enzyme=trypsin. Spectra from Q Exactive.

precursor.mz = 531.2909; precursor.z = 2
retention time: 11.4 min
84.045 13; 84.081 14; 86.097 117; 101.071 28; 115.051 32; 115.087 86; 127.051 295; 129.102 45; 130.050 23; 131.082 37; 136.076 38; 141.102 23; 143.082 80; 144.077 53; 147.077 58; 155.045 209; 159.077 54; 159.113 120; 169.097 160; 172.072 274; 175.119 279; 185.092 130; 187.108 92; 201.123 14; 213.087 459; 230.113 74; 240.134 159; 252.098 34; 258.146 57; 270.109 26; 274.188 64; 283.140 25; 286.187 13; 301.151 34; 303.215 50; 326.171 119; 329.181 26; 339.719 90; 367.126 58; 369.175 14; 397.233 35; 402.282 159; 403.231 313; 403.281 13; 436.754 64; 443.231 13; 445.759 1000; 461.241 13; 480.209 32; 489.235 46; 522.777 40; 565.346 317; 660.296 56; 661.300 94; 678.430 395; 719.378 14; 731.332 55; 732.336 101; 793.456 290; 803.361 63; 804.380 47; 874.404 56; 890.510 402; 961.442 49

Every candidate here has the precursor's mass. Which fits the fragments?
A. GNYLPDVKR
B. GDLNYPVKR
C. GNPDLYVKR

Answer: C
Matching b and y ions: 7 for A, 4 for B and 12 for C.

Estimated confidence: confident, 99%
Identified fragments:
  84.08 imm. K-NH3
  86.10 imm. L/I
  136.08 imm. Y
  144.08 a2
  155.05 b2-NH3
  172.07 b2
  175.12 y1
  185.09 internal PD-CO
  213.09 internal PD
  252.10 b3-NH3
  286.19 y2-NH3
  303.22 y2
  326.17 internal PDL
  339.72 y5 2+
  367.13 b4-NH3
  397.23 y6 2+
  402.28 y3
  436.75 y7-H2O 2+
  445.76 y7 2+
  480.21 b5-NH3
  489.24 internal PDLY
  522.78 parent-NH3 2+
  565.35 y4
  660.30 b6
  678.43 y5
  793.46 y6
  890.51 y7